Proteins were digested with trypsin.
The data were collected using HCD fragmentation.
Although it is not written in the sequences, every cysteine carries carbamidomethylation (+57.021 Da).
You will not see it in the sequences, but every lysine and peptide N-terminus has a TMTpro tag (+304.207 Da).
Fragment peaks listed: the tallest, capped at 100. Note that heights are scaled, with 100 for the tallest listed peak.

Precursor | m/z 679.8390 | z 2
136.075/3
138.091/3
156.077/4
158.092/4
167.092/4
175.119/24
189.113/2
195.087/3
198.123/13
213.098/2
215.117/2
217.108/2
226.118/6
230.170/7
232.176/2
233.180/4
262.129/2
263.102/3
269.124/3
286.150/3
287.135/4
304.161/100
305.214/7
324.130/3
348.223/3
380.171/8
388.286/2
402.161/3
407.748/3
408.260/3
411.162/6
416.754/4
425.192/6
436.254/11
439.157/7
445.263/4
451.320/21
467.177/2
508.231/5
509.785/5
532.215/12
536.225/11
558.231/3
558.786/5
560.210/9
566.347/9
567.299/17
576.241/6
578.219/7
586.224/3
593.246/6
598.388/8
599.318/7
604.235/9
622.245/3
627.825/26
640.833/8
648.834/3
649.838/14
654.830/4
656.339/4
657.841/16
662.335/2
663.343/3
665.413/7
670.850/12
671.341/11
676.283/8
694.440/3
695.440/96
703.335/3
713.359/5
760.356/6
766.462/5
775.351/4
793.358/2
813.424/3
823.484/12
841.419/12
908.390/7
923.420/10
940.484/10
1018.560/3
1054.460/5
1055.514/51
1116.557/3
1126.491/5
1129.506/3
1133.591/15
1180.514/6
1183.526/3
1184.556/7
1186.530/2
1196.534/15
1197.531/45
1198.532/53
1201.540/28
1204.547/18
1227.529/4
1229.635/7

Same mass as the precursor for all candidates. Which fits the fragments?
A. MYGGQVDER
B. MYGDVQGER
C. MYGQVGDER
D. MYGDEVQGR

Choice A, MYGGQVDER.

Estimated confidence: 99%
Matched peaks: 136.075 is imm(Y), 158.092 is y_1-NH3+, 175.119 is y_1+, 286.150 is y_2-H2O+, 287.135 is y_2-NH3+, 304.161 is y_2+, 305.214 is intact tag, 402.161 is y_3-NH3+, 408.260 is a_1+, 436.254 is b_1+, 599.318 is b_2+, 656.339 is b_3+, 703.335 is y_6+, 713.359 is b_4+, 760.356 is y_7+, 813.424 is a_5+, 841.419 is b_5+, 923.420 is y_8+, 940.484 is b_6+, 1055.514 is b_7+, 1184.556 is b_8+